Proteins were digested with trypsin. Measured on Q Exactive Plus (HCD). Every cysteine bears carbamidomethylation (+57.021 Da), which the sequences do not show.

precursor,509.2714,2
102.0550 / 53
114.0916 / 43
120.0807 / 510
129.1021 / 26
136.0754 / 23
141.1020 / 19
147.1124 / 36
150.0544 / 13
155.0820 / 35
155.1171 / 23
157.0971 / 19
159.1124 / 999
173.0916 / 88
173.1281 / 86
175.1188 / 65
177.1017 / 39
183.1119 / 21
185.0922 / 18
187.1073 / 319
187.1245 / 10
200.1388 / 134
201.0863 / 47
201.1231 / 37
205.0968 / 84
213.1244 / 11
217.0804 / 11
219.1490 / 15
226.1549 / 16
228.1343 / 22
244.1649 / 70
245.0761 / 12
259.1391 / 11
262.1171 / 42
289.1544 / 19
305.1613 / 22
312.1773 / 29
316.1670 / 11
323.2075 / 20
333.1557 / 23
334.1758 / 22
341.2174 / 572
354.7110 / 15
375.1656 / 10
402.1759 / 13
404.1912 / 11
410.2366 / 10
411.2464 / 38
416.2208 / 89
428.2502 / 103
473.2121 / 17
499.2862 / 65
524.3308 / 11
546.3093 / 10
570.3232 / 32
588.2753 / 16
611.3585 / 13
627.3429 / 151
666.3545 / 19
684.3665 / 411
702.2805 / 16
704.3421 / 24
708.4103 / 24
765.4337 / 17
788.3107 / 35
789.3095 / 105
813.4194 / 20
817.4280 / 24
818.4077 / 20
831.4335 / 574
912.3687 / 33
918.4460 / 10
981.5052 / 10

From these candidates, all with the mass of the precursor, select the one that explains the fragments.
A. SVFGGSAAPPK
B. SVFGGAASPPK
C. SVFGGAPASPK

Chosen: B (SVFGGAASPPK). Matches among the b and y ions: 10 for A, 12 for B and 10 for C.

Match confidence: firm
Identified fragments: 147.1124 y1 | 244.1649 y2 | 341.2174 y3 | 428.2502 y4 | 499.2862 y5 | 570.3232 y6 | 627.3429 y7 | 684.3665 y8 | 831.4335 y9 | 416.2208 y9++ | 187.1073 b2 | 334.1758 b3 | 129.1021 y1-H2O | 226.1549 y2-H2O | 323.2075 y3-H2O | 410.2366 y4-H2O | 666.3545 y8-H2O | 813.4194 y9-H2O | 316.1670 b3-H2O | 159.1124 a2 | 157.0971 int SP-CO | 177.1017 int FG-CO | 185.0922 int SP | 205.0968 int FG | 262.1171 int FGG | 333.1557 int FGGA | 120.0807 immonium F